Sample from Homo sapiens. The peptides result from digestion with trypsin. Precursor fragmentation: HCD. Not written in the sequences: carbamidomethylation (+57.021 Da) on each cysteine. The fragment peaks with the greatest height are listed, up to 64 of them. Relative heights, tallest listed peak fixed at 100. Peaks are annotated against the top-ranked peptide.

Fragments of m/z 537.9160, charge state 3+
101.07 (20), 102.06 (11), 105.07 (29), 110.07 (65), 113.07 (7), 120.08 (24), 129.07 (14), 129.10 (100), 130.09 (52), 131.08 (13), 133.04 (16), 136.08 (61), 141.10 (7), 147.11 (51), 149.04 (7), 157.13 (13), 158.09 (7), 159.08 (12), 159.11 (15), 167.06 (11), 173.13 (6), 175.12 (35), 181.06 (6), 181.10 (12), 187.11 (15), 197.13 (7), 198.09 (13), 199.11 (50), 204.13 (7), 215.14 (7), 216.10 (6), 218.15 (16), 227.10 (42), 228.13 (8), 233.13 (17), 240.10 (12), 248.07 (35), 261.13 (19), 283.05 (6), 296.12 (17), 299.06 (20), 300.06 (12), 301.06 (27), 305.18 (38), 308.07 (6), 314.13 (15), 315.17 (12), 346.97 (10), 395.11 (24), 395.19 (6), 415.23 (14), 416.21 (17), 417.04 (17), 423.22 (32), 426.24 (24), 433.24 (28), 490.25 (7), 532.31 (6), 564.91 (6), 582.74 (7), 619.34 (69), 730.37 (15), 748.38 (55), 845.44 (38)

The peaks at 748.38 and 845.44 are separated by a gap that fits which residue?
A residue mass of 97.05, that of proline (P), matches the observed gap of 97.06.

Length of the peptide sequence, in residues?
Its length is 15 residues.

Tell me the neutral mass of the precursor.
With 1.00728 as the proton mass, (m/z − 1.00728) × 3 = 1610.726 Da.

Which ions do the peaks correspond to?
101.07 -> immonium Q; 102.06 -> immonium E; 129.10 -> y1-18; 130.09 -> y1-17; 133.04 -> immonium C(cam); 147.11 -> y1; 218.15 -> y2; 248.07 -> b2; 305.18 -> y3; 314.13 -> internal PES; 315.17 -> internal SVQ; 395.11 -> b3; 415.23 -> y4-18; 416.21 -> y4-17; 423.22 -> y8(2+); 433.24 -> y4; 532.31 -> y5; 619.34 -> y6; 730.37 -> y7-18; 748.38 -> y7; 845.44 -> y8

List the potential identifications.
SCM(+15.99)LTGTPESVQSAK (very high, 99%)

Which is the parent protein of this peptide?
Far upstream element-binding protein 1 (FUBP1, Q96AE4), residues 147 to 161.

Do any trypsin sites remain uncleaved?
Zero.

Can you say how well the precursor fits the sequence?
Theoretical m/z = 537.9166, thus error = -1.1 ppm.

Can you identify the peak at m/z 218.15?
Identity of m/z 218.15: y2 - the last 2 residues (AK), charge 1+.